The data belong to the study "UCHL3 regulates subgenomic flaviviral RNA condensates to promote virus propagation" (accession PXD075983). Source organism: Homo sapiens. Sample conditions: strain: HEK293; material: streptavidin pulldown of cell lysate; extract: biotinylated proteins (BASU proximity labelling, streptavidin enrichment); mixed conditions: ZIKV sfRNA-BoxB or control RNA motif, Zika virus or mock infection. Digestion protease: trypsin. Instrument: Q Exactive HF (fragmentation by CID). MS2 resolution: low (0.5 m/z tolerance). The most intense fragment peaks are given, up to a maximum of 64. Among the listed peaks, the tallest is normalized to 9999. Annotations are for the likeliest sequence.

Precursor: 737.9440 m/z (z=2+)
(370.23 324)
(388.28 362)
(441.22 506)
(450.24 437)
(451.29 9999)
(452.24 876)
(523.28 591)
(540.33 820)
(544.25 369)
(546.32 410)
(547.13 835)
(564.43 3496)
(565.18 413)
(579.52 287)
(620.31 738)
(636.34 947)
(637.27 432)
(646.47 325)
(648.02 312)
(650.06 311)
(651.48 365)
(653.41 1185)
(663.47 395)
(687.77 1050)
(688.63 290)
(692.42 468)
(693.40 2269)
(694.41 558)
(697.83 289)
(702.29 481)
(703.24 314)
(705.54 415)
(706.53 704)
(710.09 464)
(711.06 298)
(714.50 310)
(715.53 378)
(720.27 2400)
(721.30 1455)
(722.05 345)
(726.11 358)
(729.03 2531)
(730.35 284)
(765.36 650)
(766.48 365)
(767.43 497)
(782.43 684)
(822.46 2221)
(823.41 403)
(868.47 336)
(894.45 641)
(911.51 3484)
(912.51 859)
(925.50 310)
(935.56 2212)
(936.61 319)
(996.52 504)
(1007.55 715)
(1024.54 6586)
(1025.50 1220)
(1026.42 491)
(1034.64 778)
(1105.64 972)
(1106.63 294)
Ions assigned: 370.23 [b4+] | 441.22 [b5+] | 451.29 [y1+] | 452.24 [y1+ isotope] | 523.28 [b6-NH3+] | 540.33 [b6+] | 564.43 [y2+] | 636.34 [b7-NH3+] | 637.27 [b7-NH3+ isotope] | 653.41 [b7+] | 693.40 [y3+] | 694.41 [y3+ isotope] | 729.03 [p-H2O++] | 765.36 [b8-NH3+] | 766.48 [b8-NH3+ isotope] | 782.43 [b8+] | 822.46 [y4+] | 823.41 [y4+ isotope] | 894.45 [b9-NH3+] | 911.51 [b9+] | 912.51 [b9+ isotope] | 935.56 [y5+] | 936.61 [y5+ isotope] | 996.52 [a10+] | 1007.55 [b10-NH3+] | 1024.54 [b10+] | 1025.50 [b10+ isotope] | 1034.64 [y6+] | 1105.64 [y7+] | 1106.63 [y7+ isotope]
Best match: NAAIAVLEELK(tmtpro) (0.99)
Calculated mass: 1473.8727 Da
Precursor mass error: +0.5 ppm
Matched intensity: 73%
Backbone bonds with an ion: 7 of 10